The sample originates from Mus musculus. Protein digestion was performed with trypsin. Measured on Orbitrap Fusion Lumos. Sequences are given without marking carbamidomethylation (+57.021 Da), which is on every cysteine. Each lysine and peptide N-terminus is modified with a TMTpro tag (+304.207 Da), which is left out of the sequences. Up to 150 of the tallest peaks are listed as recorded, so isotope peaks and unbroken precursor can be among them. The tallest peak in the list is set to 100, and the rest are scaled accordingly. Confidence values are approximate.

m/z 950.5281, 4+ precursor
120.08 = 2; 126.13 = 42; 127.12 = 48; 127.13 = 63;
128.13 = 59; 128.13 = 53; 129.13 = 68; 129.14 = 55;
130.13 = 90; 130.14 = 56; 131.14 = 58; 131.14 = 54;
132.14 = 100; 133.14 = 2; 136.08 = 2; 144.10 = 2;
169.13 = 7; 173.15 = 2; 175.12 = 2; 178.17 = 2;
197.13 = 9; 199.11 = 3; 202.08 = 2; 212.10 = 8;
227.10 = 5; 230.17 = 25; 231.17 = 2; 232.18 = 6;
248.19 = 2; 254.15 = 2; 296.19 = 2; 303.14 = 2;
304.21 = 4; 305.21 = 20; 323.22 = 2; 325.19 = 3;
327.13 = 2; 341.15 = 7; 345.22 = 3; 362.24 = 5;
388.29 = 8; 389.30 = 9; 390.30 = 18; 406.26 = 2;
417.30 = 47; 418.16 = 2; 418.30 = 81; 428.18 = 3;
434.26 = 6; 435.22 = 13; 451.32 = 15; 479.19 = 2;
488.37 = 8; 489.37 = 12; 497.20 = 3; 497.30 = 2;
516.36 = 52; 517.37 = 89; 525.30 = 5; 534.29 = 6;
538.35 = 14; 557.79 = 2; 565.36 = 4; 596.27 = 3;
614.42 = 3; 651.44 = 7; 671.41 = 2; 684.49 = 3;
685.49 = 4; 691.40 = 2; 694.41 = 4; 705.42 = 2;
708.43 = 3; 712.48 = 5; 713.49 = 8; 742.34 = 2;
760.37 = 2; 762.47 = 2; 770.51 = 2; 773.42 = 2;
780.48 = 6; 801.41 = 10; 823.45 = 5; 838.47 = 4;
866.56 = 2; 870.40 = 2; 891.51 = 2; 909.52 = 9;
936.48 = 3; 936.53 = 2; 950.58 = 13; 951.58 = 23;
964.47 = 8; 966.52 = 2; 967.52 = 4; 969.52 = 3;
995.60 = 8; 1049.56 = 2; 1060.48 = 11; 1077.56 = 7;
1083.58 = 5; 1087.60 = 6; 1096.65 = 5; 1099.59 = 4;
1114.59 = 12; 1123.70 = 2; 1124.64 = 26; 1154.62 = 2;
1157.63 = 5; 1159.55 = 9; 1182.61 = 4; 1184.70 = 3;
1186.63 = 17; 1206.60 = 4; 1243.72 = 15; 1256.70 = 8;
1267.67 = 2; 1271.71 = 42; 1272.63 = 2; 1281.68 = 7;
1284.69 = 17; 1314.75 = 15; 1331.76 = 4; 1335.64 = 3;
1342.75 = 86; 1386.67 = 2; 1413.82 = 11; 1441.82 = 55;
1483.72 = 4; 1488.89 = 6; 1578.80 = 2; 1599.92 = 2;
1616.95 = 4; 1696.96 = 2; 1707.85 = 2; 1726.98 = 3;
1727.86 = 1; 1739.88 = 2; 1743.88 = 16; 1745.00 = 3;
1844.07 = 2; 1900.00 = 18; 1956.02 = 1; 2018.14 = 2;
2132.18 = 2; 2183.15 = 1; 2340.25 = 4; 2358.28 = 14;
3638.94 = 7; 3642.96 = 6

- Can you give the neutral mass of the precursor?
  3798.083 Da [(m/z − 1.00728) × 4].

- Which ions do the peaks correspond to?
  m/z 132.14: reporter
m/z 130.13: reporter
m/z 1342.75: b6
m/z 129.13: reporter
m/z 127.13: reporter
m/z 128.13: reporter
m/z 131.14: reporter
m/z 130.14: reporter
m/z 1441.82: b7
m/z 129.14: reporter
m/z 131.14: reporter
m/z 128.13: reporter
m/z 127.12: reporter
m/z 126.13: reporter
m/z 1271.71: b5
m/z 1124.64: b4
m/z 305.21: whole tag
m/z 1314.75: a6
m/z 1243.72: a5
m/z 451.32: y1
m/z 538.35: y2
m/z 2358.28: y15
m/z 1413.82: a7
m/z 909.52: y5
m/z 995.60: b3
m/z 651.44: y3
m/z 341.15: internal PEN
m/z 434.26: b1
m/z 780.48: y4
m/z 1488.89: y7
m/z 1096.65: a4
m/z 838.47: internal KEEF
m/z 2340.25: y15-H2O
m/z 1616.95: y8
m/z 1745.00: y9
m/z 1726.98: y9-H2O
m/z 428.18: internal PENS
m/z 2132.18: y13
m/z 2018.14: y12
m/z 671.41: y6(2+)
m/z 1844.07: y10
m/z 891.51: y5-H2O
m/z 1599.92: y8-NH3
m/z 866.56: b2
m/z 406.26: a1
m/z 133.14: reporter
m/z 120.08: imm. F
m/z 691.40: internal KEE
m/z 762.47: y4-H2O
m/z 2183.15: b14
m/z 1956.02: b12

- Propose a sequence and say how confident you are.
  EKEEFAVPENSSVQQFKEEISK (prob. 0.99)
Likely co-fragmented peptide: GYFEYIEENK/2 at m/z 950.50, with b2 525.30, y2 565.36, y3 694.41, b4 801.41, y4 823.45, y5 936.53, b5 964.47, b6 1077.56, b7 1206.60, b8 1335.64